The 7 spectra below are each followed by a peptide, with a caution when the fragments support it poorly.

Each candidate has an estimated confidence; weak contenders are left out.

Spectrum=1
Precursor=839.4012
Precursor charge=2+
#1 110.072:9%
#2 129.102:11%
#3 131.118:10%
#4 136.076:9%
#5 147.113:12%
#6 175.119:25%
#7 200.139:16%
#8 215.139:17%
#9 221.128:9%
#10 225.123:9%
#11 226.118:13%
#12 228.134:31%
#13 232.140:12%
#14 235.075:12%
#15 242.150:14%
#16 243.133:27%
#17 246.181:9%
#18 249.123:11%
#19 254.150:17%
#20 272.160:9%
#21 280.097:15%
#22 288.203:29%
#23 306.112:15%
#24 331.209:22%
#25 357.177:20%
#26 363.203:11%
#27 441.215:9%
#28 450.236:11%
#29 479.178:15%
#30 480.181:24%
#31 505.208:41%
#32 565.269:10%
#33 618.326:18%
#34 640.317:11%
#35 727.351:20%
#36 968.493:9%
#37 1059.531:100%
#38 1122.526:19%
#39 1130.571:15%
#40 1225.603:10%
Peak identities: 280.097: y2 +NM[Oxidation], 505.208: y4 +PQ, 1122.526: y11, 228.134: b2 +NL, 357.177: b3 +E, 200.139: a2, 363.203: internal PPPA, 450.236: internal PPPAS
Likeliest peptide: NLEAQPPPASPAPQNM[Oxidation]
Confidence: low

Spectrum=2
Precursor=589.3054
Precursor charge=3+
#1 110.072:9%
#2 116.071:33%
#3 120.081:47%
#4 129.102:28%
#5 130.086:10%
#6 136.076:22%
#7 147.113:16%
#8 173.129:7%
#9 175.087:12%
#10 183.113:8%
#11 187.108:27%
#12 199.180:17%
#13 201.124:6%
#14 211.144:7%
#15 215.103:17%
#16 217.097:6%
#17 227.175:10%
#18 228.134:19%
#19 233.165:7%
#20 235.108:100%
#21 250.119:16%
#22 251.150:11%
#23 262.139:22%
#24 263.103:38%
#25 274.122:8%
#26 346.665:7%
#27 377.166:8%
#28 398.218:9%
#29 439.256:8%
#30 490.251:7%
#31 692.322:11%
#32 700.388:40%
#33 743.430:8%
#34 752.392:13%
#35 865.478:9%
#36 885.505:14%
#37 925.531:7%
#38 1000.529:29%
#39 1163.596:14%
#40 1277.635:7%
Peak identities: 147.113: y1 +K, 262.139: y2 +D, 377.166: y3 +D, 490.251: y4 +L, 700.388: y6 +PL, 885.505: y8 +GK, 1000.529: y9 +N[Deamidated], 1277.635: y11 +NY, 263.103: b2 +DF, 129.102: y1-H2O, 130.086: y1-NH3, 235.108: a2, 199.180: internal IL-CO, 211.144: internal PL, 227.175: internal IL, 228.134: internal LN, 439.256: internal PLLD, 120.081: F immonium, 136.076: Y immonium
Likeliest peptide: DFILNYN[Deamidated]GKPLLDDK
Confidence: very high
Explained intensity: 65%
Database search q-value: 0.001
Order taken from the database: D1-F2, N5-Y6, G8-K9, P10-L11

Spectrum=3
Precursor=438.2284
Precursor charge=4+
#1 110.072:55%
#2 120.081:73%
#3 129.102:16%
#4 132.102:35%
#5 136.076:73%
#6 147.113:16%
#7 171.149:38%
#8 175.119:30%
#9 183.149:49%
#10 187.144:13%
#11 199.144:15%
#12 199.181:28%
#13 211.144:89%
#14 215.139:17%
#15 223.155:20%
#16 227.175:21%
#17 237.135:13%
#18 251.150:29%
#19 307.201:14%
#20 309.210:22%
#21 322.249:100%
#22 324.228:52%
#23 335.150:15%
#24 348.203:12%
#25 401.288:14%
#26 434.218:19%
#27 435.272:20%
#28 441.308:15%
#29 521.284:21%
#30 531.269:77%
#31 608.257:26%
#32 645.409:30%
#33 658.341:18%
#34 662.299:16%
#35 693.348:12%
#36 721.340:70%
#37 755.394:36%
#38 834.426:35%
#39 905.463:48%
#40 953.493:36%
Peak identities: 175.119: y1 +R, 521.284: y4 +FQA, 658.341: y5 +H, 755.394: y6 +P, 953.493: y8 +PT, 348.203: internal PIH, 110.072: H immonium, 120.081: F immonium, 136.076: Y immonium
Likeliest peptide: DGYPIHLPTPHFQAR as its M+1 isotope
Confidence: high
Explained intensity: 26%
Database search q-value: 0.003
Order taken from the database: D1-L7, P8-T9, F12-A14
Another precursor seems to contribute: HAHDFLIAIAEPVC[Carbamidomethyl]R, charge 4, m/z 437.98; its peaks: 335.150: y2, 434.218: y3, 531.269: y4, 608.257: b5, 721.340: b6, 834.426: b7, 905.463: b8

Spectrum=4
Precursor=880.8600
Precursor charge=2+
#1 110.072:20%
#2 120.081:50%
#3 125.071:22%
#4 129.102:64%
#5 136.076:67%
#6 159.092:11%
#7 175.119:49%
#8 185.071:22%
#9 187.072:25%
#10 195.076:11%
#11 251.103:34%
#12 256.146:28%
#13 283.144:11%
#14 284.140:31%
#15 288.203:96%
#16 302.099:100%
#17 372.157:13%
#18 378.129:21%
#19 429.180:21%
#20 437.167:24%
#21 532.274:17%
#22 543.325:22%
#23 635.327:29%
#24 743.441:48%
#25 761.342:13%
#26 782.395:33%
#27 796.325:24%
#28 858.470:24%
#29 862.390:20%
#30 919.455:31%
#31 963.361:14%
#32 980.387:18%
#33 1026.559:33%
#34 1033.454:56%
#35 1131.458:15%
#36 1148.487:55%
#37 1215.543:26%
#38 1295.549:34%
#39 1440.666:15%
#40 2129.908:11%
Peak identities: 175.119: y1 +R, 288.203: y2 +L, 532.274: y4 +ED, 761.342: y6 +ND, 862.390: y7 +T, 1033.454: y9 +GN, 1148.487: y10 +D, 1295.549: y11 +F, 187.072: b2 +AD, 302.099: b3 +D, 1131.458: y10-NH3, 120.081: F immonium, 136.076: Y immonium
Likeliest peptide: ADDYFDGNTNDEDLR as its M+1 isotope
Confidence: very high
Explained intensity: 47%
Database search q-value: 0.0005
Order taken from the database: A1-D2, G7-N8, N10-D11, E12-D13

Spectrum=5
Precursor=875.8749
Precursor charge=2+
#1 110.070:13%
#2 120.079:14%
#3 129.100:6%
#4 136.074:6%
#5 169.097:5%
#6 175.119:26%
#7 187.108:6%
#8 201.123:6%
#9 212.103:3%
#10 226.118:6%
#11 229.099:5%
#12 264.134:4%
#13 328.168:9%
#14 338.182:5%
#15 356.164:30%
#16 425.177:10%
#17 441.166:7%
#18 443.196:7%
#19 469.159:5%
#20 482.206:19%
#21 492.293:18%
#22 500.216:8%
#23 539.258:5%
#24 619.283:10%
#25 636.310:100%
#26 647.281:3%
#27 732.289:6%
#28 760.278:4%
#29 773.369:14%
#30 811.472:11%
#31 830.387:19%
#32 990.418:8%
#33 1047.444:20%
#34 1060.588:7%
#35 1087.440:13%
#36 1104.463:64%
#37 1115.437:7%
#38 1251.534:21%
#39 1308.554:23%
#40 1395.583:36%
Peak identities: 175.119: y1 +R, 338.182: y2 +Y, 539.258: y4 +NS, 636.310: y5 +P, 773.369: y6 +H, 830.387: y7 +G, 990.418: y8 +C[Carbamidomethyl], 1047.444: y9 +G, 1104.463: y10 +G, 1251.534: y11 +F, 1308.554: y12 +G, 1395.583: y13 +S, 356.164: b3 +C[Pyro-carbamidomethyl]LV, 443.196: b4 +S, 500.216: b5 +G, 647.281: b6 +F, 1115.437: b11, 619.283: y5-NH3, 1087.440: y10-NH3, 482.206: b5-H2O, 229.099: a2, 328.168: a3, 169.097: internal VS-H2O, 187.108: internal VS, 212.103: internal PN, 110.070: H immonium, 120.079: F immonium, 136.074: Y immonium
Likeliest peptide: C[Pyro-carbamidomethyl]LVSGFGGC[Carbamidomethyl]GHPNSYR
Confidence: moderate

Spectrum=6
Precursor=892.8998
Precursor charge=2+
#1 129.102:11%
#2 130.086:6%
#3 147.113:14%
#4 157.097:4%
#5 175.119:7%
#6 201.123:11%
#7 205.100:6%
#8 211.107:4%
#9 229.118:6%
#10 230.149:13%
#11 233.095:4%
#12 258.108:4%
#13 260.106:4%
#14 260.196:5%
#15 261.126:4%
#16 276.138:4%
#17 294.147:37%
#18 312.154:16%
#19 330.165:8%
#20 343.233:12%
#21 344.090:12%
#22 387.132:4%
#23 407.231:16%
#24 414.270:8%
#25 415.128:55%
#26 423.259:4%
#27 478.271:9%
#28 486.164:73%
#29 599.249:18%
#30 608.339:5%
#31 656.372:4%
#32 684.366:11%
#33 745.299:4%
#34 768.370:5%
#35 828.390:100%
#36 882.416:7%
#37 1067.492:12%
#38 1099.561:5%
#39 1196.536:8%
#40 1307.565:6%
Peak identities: 147.113: y1 +K, 260.196: y2 +I, 423.259: y3 +Y, 608.339: y6 +GGA, 768.370: y7 +C[Carbamidomethyl], 882.416: y8 +N, 1067.492: y10 +GQ, 1196.536: y11 +E, 229.118: b2 +EV, 330.165: b3 +T, 129.102: y1-H2O, 130.086: y1-NH3, 1307.565: y12-NH3, 211.107: b2-H2O, 312.154: b3-H2O, 201.123: a2
Likeliest peptide: EVTMQEGQNC[Carbamidomethyl]GGAYIK
Confidence: very high
Explained intensity: 23%
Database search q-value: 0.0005
Order taken from the database: E1-V2, M4-Q5, G7-Q8, G11-A13

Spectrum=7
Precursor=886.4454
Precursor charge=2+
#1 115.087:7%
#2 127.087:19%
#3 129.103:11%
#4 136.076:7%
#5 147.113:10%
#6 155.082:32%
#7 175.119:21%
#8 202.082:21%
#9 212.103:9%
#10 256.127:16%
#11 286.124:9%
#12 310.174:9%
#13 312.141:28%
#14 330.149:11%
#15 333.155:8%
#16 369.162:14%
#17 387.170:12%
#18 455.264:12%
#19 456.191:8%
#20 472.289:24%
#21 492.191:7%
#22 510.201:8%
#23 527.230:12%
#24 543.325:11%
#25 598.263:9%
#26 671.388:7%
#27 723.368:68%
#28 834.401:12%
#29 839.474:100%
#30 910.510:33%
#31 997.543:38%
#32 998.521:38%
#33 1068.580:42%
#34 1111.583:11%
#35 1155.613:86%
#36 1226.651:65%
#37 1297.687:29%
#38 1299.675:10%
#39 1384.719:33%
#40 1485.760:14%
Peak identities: 175.119: y1 +R, 472.289: y4 +PSL, 543.325: y5 +A, 671.388: y7 +GA, 839.474: y9 +PA, 910.510: y10 +A, 997.543: y11 +S, 1068.580: y12 +A, 1155.613: y13 +S, 1226.651: y14 +A, 1297.687: y15 +A, 1384.719: y16 +S, 1485.760: y17 +T, 155.082: b2 +GP, 286.124: b3 +M, 387.170: b4 +T, 455.264: y4-NH3, 369.162: b4-H2O, 456.191: b5-H2O, 527.230: b6-H2O, 598.263: b7-H2O, 127.087: a2, 256.127: internal SAP, 330.149: internal PMT
Likeliest peptide: GPMTSAASASAPAGAAPSLR as its M+1 isotope
Confidence: very high
Explained intensity: 71%
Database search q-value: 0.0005
Order taken from the database: G1-P2, P12-A13, G14-A15, P17-L19

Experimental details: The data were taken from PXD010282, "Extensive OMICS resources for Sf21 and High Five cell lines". The study covers Spodoptera frugiperda and Trichoplusia ni. The enzyme used for digestion was trypsin. Where isotope peaks gave a fragment's charge, it was converted to its singly charged m/z.